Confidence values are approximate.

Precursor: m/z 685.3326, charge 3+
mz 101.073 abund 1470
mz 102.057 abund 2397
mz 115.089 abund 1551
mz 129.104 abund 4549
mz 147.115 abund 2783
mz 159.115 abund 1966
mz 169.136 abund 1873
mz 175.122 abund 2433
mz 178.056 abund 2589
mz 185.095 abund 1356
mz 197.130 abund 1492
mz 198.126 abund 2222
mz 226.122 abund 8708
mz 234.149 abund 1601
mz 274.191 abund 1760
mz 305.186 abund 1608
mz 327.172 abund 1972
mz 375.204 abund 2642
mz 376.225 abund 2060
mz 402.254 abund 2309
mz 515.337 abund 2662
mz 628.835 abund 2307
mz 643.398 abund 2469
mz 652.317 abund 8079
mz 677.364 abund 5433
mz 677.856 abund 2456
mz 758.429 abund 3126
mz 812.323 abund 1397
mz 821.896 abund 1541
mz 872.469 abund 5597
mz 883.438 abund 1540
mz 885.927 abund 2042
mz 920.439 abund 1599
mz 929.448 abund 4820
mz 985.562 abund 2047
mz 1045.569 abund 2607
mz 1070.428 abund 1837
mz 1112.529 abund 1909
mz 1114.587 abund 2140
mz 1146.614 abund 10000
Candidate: SHETNNQEELNDQLQVR
Est. probability: 0.99
Elemental formula: C82H132N28O34; Mass error: +14.5 ppm; Intensity explained: 27%; Source protein: Lysine--tRNA ligase (lysS, A0A5F0MW90); Observed mass: 2052.976 Da; Order not fixed by the main ion series: S1-E8
Assignments:
mz,ion
101.07,imm Q
102.06,imm E
175.12,y1
274.19,y2
402.25,y3
515.34,y4
643.40,y5
677.86,y11-NH3^2
758.43,y6
872.47,y7
985.56,y8
1114.59,y9

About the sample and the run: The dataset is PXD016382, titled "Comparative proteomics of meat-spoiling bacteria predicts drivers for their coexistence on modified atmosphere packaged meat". Recorded for this sample: material: bacterial cells; medium: meat simulation medium; time: exponential growth phase. Proteins were cut into peptides with trypsin. Spectra from Q Exactive HF-X, fragmentation method HCD.